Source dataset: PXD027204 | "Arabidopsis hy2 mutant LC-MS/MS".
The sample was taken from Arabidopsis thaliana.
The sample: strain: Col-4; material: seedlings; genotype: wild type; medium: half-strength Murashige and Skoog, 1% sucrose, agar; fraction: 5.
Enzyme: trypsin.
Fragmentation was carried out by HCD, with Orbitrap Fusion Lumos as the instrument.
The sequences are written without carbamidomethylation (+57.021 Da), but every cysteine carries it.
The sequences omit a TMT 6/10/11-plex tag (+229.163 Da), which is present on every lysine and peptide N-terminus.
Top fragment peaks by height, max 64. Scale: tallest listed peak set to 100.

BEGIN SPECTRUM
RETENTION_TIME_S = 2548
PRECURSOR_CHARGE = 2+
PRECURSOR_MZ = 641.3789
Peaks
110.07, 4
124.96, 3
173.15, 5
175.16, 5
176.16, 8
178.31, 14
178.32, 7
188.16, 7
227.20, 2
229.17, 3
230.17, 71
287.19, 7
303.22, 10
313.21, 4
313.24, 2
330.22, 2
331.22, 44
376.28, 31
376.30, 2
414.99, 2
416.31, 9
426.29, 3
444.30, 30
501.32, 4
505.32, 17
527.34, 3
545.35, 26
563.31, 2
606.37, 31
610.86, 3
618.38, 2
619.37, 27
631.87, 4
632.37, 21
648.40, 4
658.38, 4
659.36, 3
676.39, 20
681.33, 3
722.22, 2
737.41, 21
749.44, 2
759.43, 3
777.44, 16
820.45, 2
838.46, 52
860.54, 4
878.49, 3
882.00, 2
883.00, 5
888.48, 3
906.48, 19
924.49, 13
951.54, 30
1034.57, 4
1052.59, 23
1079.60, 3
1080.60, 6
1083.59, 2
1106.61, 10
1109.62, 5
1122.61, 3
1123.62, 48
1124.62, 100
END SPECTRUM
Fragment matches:
y1 +K: 376.28
y2 +E: 505.32
y3 +T: 606.37
y4 +M: 737.41
y5 +T: 838.46
y6 +I: 951.54
b1 +T: 331.22
b2 +I: 444.30
b3 +T: 545.35
b4 +M: 676.39
b5 +T: 777.44
b6 +E: 906.48
y5-18: 820.45
b2-18: 426.29
b3-18: 527.34
b4-18: 658.38
b5-18: 759.43
b6-18: 888.48
a1: 303.22
a2: 416.31
a4: 648.40
a5: 749.44
a6: 878.49
precursor-18^2: 632.37
intact tag: 230.17
First choice: TITMTEK
How sure: 0.50
Also possible: TLTMTEK (prob. 0.50)